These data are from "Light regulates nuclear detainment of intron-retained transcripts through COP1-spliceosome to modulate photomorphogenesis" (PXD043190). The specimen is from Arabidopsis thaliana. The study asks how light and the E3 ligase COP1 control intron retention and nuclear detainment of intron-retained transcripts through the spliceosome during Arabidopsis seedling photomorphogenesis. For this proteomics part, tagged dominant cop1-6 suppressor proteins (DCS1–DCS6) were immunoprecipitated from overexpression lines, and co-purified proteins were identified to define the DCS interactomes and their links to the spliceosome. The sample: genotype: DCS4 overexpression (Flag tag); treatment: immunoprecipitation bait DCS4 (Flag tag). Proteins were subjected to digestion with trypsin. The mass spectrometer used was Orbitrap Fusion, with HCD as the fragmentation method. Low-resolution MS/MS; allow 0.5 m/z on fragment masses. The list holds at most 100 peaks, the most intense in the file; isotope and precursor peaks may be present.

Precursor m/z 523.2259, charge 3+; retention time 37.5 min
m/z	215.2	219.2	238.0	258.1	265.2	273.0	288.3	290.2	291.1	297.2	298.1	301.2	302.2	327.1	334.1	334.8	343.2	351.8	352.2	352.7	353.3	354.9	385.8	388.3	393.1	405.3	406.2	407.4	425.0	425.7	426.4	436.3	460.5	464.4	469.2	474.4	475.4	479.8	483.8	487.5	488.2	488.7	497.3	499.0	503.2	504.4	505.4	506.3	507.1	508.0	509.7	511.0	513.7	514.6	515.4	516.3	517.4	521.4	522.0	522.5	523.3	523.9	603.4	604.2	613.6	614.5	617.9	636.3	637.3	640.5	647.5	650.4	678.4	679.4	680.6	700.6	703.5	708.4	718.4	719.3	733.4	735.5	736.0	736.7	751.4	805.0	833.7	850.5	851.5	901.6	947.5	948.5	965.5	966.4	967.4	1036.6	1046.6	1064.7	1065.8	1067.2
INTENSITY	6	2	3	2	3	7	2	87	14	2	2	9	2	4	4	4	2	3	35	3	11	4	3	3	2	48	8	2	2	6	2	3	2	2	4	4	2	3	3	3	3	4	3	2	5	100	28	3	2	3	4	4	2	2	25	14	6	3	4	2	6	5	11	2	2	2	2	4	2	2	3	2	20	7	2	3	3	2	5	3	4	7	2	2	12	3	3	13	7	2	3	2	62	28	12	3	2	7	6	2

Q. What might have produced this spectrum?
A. DVHYYGDDVVDDR (very strong)

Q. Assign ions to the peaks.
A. b(2) at 215.2; y(2) at 290.2; b(3) at 352.2; y(3) at 405.3; y(3) M+1 at 406.2; y(4) at 504.4; y(4) M+1 at 505.4; b(4) at 515.4; y(5) at 603.4; y(5) M+1 at 604.2; b(5) at 678.4; b(5) M+1 at 679.4; b(6) at 735.5; b(7) at 850.5; b(7) M+1 at 851.5; b(8) at 965.5; b(8) M+1 at 966.4; b(9) at 1064.7